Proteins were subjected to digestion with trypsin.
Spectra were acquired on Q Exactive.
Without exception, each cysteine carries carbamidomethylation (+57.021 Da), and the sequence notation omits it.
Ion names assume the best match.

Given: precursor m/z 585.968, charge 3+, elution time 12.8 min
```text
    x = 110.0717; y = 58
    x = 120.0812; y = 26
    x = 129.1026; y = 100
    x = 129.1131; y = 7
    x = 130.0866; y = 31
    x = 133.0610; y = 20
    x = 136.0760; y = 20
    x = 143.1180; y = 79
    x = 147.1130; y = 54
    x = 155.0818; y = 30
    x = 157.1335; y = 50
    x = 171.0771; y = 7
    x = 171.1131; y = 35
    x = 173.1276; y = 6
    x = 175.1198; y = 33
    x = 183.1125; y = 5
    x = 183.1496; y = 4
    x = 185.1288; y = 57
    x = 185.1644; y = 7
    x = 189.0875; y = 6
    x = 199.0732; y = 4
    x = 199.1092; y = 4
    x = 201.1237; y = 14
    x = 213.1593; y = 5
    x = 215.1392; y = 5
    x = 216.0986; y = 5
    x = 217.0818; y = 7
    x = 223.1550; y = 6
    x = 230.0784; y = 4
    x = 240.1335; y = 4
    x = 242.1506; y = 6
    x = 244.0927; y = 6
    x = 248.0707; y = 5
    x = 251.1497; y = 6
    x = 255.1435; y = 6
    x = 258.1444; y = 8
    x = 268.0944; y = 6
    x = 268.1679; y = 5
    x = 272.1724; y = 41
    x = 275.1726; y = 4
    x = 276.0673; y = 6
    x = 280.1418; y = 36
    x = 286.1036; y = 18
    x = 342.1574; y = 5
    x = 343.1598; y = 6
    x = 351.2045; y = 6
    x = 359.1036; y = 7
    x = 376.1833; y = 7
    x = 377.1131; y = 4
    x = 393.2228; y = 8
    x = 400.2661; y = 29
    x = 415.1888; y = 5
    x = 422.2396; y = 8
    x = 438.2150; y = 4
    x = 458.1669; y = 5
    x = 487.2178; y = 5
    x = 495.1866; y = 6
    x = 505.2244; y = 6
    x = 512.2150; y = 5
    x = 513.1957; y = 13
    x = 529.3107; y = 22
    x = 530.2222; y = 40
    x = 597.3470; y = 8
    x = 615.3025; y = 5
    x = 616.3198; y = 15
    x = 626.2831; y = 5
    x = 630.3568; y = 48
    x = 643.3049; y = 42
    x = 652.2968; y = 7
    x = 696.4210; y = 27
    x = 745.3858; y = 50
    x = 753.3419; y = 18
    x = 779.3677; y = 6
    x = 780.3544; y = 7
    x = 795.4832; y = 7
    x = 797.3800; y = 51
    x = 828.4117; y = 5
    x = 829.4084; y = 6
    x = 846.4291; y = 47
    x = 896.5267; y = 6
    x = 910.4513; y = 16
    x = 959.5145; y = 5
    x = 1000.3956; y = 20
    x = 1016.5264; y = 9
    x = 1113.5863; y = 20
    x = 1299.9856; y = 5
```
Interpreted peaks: 129.11 (imm R), 175.12 (y1), 255.14 (y2-NH3), 268.17 (LPG internal), 272.17 (y2), 343.16 (NDL internal), 400.27 (y3), 415.19 (b4), 512.22 (b5-H2O), 513.20 (b5-NH3), 529.31 (y4), 530.22 (b5), 626.28 (b6-NH3), 630.36 (y5), 643.30 (b6), 745.39 (y6), 779.37 (b8-H2O), 780.35 (b8-NH3), 797.38 (b8), 828.41 (y7-H2O), 829.41 (y7-NH3), 846.43 (y7), 910.45 (b9), 959.51 (y8), 1016.53 (y9), 1113.59 (y10)
Candidates, best first:
  KGDNDLPGLTDTEKPR, 99%
Modifications: none; Molecular formula: C73H122N22O28; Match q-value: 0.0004; Measured neutral mass: 1754.882 Da